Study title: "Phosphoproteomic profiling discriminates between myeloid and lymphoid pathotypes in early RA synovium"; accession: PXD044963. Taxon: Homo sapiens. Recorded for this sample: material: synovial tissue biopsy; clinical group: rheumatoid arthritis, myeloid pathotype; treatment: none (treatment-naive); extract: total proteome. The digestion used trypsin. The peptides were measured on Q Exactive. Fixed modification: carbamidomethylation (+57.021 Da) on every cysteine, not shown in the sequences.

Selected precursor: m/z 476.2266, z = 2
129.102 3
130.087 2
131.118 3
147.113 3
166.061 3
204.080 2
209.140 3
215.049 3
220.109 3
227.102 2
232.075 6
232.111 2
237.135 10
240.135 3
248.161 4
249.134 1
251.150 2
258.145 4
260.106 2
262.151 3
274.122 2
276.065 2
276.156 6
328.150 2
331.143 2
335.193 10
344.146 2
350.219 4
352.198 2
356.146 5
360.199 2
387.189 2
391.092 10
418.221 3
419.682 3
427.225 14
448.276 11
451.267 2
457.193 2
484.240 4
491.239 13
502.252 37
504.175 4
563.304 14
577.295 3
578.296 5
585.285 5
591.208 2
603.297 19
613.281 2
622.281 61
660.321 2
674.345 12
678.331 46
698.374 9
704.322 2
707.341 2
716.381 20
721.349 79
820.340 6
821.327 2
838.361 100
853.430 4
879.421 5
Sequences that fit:
1) LCDN[+0.9840]LSTK, 99%
Modified residues: deamidation on N4
Monoisotopic mass: 950.4379 Da
Intensity explained: 36%
Backbone bonds with an ion: 7 of 7
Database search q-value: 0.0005
Measured neutral mass: 950.439 Da
Order not fixed by the main ion series: none
Labelled peaks: 147.113: y1, 248.161: y2, 335.193: y3, 448.276: y4, 563.304: y5, 678.331: y6, 838.361: y7, 419.682: y7²⁺, 274.122: b2, 504.175: b4, 129.102: y1-H2O, 130.087: y1-NH3, 660.321: y6-H2O, 821.327: y7-NH3, 344.146: internal-DN[+0.9840]L, 391.092: internal-CDN[+0.9840]